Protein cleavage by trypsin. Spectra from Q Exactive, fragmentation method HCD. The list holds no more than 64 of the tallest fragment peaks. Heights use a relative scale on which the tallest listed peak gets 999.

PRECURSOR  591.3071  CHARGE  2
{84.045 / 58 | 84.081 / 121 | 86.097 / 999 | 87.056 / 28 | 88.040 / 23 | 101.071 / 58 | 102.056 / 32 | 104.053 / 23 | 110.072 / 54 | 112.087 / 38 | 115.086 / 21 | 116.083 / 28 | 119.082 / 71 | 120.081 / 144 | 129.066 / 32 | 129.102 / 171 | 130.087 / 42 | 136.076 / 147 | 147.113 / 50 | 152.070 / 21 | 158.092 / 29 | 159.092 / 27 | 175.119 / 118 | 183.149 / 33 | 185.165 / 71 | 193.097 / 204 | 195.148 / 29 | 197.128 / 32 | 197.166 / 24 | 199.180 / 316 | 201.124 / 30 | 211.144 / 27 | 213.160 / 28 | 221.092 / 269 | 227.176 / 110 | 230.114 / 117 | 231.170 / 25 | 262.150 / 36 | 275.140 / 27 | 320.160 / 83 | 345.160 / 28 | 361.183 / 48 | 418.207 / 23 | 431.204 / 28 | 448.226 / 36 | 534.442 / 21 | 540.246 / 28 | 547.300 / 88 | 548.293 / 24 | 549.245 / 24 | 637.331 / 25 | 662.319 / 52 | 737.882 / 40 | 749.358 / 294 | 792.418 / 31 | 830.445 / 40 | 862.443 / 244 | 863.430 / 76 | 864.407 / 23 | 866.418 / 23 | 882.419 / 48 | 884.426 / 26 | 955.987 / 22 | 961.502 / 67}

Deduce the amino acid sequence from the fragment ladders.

Precursor m/z 591.3071, charge 2+, neutral mass 1180.600 Da.

y-ion ladder, read starting at the C-terminus, from H2O plus a proton (19.018):
y1 175.119: +156.101 = R
y2 262.150: +87.031 = S
y3 448.226: +186.076 = W
y4 547.300: +99.074 = V
y5 662.319: +115.019 = D
y6 749.358: +87.039 = S
y7 862.443: +113.085 = L/I
y8 961.502: +99.059 = V
Between the last y ion and the whole peptide (MH+): 220.10 = a gap (residues unknown)

In the b series, reading runs from the N-terminus and begins at a proton (1.007):
b2 221.092: +220.085 = a gap that may be G + Y (this step gives no order)
b3 320.160: +99.068 = V

What the steps support is {220.085}VLSDVWSR; they leave the rest open. Any L could be I.

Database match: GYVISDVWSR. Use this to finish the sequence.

GY accounts for the 220.085 gap (calc. 220.085).
The peptide's calculated mass is 1180.588 Da.

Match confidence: probable
Fragment assignments:
86.097 imm(L/I)
88.040 imm(D)
112.087 imm(R-NH3)
136.076 imm(Y)
158.092 y1-NH3
159.092 imm(W)
175.119 y1
185.165 internal VI-CO
193.097 a2
201.124 internal IS
213.160 internal VI
221.092 b2
262.150 y2
320.160 b3
431.204 y3-NH3
448.226 y3
547.300 y4
662.319 y5
749.358 y6
862.443 y7
961.502 y8